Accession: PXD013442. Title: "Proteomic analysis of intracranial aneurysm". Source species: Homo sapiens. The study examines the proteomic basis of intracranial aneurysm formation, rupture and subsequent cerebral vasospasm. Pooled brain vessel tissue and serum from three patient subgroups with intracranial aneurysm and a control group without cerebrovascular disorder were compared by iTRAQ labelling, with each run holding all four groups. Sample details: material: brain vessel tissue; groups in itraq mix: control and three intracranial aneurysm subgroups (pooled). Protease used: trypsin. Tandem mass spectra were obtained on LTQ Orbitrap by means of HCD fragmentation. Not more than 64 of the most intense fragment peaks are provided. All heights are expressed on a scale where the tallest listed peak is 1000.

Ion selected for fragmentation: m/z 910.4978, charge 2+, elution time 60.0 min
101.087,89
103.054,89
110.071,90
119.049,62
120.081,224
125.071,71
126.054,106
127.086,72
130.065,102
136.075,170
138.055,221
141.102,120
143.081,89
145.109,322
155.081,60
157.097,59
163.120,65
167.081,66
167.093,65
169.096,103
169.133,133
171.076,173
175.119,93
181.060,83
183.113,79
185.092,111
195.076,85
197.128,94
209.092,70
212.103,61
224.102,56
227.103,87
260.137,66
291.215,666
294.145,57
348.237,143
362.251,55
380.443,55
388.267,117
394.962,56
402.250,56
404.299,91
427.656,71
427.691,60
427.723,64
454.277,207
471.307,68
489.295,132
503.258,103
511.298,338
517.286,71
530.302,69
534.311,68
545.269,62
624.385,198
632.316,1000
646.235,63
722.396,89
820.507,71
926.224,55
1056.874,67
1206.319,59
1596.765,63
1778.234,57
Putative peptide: (itraq4)-VSWDPSPSPVLGYK(itraq4)
Certainty: near certain
Calculated monoisotopic mass: 1818.9760 Da | Mass error: +2.8 ppm | Source protein: Collagen alpha-1(XII) chain (COL12A1, Q99715) | Residues: 2134-2147 | Order not fixed by the main ion series: V1-W3, P5-S8, P9-V10
Peaks accounted for:
m/z 291.215: y1
m/z 454.277: y2
m/z 511.298: y3
m/z 624.385: y4
m/z 820.507: y6
m/z 517.286: b3
m/z 632.316: b4
m/z 489.295: a3
m/z 136.075: immonium Y
m/z 145.109: cleaved tag